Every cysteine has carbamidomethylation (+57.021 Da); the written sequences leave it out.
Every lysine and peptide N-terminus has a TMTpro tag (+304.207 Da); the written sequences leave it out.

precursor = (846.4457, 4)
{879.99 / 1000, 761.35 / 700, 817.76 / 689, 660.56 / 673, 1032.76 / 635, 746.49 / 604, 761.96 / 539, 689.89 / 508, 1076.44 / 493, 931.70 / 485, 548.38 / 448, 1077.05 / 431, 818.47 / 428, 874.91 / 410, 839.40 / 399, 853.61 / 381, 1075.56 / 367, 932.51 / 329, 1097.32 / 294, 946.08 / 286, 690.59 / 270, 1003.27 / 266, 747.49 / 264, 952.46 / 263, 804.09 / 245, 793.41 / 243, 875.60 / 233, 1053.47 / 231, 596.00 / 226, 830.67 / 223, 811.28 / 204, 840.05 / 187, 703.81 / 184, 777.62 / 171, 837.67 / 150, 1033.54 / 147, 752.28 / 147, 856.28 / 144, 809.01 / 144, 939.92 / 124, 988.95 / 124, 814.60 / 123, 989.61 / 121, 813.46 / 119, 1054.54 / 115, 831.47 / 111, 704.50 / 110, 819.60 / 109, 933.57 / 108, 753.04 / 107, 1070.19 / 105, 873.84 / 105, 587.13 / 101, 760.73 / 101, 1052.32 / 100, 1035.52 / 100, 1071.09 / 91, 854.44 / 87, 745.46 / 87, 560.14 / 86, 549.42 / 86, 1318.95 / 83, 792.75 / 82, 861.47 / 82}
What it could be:
1. GSETGSETHESDLAPSDKEAPTPK (99%)
Monoisotopic mass: 3381.7358 Da | Precursor mass error: +5.3 ppm | Matched intensity: 50% | Protein: Protein PRRC2A (PRRC2A, P48634) | Precursor neutral mass: 3381.754 Da | Order not shown by the fragments: G1-E7, P15-D17, K18-A20, P21-T22, P23-K24
Fragment assignments:
548.38 → y2
549.42 → y2 13C
596.00 → b9++
660.56 → b10++
689.89 → y7++
703.81 → b11++
746.49 → y4
747.49 → y4 13C
761.35 → b12++
809.01 → b13-H2O++
817.76 → b13++
853.61 → b14++
879.99 → b20+++
931.70 → y12++
952.46 → b7
1003.27 → b17++
1032.76 → y14++
1035.52 → b8-H2O
1053.47 → b8
1054.54 → b8 13C
1097.32 → y15++

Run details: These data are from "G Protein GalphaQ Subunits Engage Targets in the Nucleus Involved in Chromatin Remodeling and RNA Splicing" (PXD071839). The sample under study is from Homo sapiens. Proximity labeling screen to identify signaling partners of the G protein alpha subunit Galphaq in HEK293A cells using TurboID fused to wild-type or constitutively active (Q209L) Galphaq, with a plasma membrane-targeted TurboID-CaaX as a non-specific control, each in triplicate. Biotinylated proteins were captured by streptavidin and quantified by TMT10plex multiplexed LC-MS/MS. Sample conditions: strain: HEK293A; material: cells; extract: streptavidin pulldown of biotinylated proteins; multiplexed conditions: Galphaq(Q209L)-TurboID, Galphaq(wild type)-TurboID, TurboID-CaaX control. The protein sample was treated with trypsin for digestion. Run on Orbitrap Fusion, fragmented with CID. The fragment scans are low resolution (about ±0.5 m/z).